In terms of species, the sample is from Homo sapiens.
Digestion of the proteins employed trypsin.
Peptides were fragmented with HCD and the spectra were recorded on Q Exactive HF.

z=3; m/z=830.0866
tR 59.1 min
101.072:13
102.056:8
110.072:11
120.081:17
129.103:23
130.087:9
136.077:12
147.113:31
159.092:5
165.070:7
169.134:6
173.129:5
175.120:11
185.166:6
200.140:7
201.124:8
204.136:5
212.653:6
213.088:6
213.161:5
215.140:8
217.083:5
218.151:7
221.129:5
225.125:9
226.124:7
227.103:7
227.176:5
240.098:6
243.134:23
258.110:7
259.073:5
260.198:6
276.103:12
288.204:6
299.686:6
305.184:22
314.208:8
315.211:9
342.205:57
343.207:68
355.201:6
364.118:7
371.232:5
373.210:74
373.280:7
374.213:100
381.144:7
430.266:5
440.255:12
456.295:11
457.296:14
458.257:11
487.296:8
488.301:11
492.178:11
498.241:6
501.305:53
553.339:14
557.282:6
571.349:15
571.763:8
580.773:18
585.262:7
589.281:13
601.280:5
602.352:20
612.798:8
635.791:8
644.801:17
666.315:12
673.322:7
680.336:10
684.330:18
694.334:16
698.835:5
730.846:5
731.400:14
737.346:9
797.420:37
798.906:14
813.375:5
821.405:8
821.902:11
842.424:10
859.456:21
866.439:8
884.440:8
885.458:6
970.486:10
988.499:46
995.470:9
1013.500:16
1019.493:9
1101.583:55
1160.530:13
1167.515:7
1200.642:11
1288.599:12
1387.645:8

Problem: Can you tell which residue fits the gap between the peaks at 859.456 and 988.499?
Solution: The gap equals 129.043 and corresponds to glutamate (E), which has a residue mass of 129.043.

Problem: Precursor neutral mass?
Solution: 2487.238 Da; that is (m/z − 1.00728) times 3.

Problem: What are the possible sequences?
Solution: SSVSHSVLSEM(+15.99)QVIEQETPVSAK
How sure: 99%

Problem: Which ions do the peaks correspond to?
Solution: 342.205 is internal VIE; 1101.583 is y10; 501.305 is y5; 988.499 is y9; 797.420 is b8; 147.113 is y1; 129.103 is y1-H2O; 305.184 is y3; 859.456 is y8; 602.352 is y6; 684.330 is b7; 580.773 is b11^2; 644.801 is b12^2; 694.334 is b13^2; 1013.500 is b10; 731.400 is y7; 1160.530 is b11; 101.072 is imm(Q); 1288.599 is b12; 666.315 is b7-H2O; 492.178 is internal SEM(+15.99)Q; 1200.642 is y11; 110.072 is imm(H); 970.486 is y9-H2O; 842.424 is y8-NH3; 130.087 is y1-NH3; 995.470 is b10-H2O; 201.124 is y2-NH3; 571.763 is b11-H2O^2; 635.791 is b12-H2O^2; 102.056 is imm(E); 884.440 is b9; 866.439 is b9-H2O; 1387.645 is b13; 364.118 is internal SEM(+15.99); 218.151 is y2; 200.140 is y2-H2O; 585.262 is b6; 355.201 is internal PVSA; 498.241 is b10-H2O^2

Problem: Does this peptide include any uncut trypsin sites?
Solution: Missed cleavages: none.

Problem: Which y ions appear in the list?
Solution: y1, y2, y3, y5, y6, y7, y8, y9, y10 and y11.

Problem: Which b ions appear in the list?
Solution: b6, b7, b8, b9, b10, b11, b12 and b13.